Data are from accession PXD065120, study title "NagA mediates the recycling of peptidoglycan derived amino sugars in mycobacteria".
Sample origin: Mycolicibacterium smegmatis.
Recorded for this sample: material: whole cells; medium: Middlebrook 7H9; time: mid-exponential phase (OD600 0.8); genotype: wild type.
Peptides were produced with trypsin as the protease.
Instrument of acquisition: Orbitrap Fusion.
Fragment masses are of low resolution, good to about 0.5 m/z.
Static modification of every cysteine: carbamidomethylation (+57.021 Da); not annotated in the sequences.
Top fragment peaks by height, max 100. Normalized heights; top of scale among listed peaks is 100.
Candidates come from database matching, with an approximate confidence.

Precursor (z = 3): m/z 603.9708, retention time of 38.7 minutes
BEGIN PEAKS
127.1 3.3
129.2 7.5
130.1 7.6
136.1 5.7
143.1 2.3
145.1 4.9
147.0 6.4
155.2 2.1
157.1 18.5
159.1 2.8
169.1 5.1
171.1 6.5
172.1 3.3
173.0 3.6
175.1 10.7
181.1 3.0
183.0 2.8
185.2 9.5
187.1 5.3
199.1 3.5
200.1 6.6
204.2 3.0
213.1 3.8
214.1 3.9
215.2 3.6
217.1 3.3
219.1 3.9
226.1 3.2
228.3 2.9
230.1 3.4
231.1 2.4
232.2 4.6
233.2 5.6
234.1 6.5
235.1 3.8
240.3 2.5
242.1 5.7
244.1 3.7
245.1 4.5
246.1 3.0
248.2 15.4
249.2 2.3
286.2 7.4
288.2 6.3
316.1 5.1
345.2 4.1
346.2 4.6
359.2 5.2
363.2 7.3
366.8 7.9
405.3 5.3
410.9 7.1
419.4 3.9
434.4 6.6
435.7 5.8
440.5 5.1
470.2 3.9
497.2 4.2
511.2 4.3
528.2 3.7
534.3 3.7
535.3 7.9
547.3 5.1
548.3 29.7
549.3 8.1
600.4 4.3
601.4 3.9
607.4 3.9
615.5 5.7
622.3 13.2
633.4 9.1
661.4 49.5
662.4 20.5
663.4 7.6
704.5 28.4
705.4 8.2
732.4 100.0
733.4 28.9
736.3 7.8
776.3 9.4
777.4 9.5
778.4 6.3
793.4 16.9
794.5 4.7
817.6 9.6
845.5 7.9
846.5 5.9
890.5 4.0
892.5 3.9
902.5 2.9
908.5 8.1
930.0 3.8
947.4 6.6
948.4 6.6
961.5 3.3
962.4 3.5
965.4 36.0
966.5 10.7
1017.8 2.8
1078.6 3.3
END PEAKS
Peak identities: {"248.2": "y2", "363.2": "y3", "535.3": "y5", "622.3": "y6", "736.3": "y7", "793.4": "y8", "908.5": "y9", "965.4": "y10", "1078.6": "y11", "419.4": "b3", "548.3": "b4", "661.4": "b5", "732.4": "b6", "845.5": "b7", "902.5": "b8", "345.2": "y3-H2O", "346.2": "y3-NH3", "633.4": "a5", "704.5": "a6", "817.6": "a7", "136.1": "imm. Y", "549.3": "b4 isotope", "662.4": "b5 isotope", "733.4": "b6 isotope", "794.5": "y8 isotope", "966.5": "y10 isotope"}
Candidate: RYVELAIGDGNSTADTK
P(correct): 99%
Modified residues: none
Molecular formula: C76H124N22O29
Theoretical neutral mass: 1808.8905 Da
Error: +0.1 ppm
Bond coverage: 12 of 16
Protein match: Fatty acid synthase (MSMEI_4637, I7GCU8)
Location: 752-768
Protein's organism: Mycolicibacterium smegmatis